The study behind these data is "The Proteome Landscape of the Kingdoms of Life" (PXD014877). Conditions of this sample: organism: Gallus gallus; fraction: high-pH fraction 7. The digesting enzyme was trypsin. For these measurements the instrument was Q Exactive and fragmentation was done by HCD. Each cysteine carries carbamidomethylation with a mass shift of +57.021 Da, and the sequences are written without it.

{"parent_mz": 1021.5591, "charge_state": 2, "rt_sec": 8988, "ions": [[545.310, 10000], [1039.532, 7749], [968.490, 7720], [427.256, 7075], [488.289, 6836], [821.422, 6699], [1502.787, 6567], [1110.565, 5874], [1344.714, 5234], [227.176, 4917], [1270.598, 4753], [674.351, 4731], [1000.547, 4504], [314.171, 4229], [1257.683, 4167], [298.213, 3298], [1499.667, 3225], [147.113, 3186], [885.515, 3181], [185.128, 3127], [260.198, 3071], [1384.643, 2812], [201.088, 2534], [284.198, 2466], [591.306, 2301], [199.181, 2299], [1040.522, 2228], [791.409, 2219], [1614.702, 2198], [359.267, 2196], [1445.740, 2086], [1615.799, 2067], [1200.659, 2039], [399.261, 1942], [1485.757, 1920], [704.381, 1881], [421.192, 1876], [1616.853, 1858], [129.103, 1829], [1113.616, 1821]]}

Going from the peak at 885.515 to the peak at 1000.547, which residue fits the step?
The peaks are 115.032 apart, matching aspartate (D) with residue mass 115.027.

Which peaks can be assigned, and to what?
147.113  y1
260.198  y2
359.267  y3
885.515  y8
1000.547  y9
1113.616  y10
1200.659  y11
1257.683  y12
1344.714  y13
1502.787  y15
227.176  b2
298.213  b3
427.256  b4
129.103  y1-H2O
1485.757  y15-NH3
199.181  a2
399.261  a4
314.171  internal-LAE

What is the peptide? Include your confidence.
LLAELGTSGSIDGNNQLVIK - 99%

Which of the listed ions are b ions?
b2, b3 and b4.

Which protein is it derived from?
Eukaryotic translation initiation factor 2 subunit 2 (EIF2S2, P20042, Homo sapiens), residues 240 to 259; it is shared, with other genes numbering 8.

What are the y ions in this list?
y1, y2, y3, y8, y9, y10, y11, y12, y13 and y15.

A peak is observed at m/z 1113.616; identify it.
Assignment for m/z 1113.616: y10, i.e. the last 10 residues (IDGNNQLVIK), charge 1+.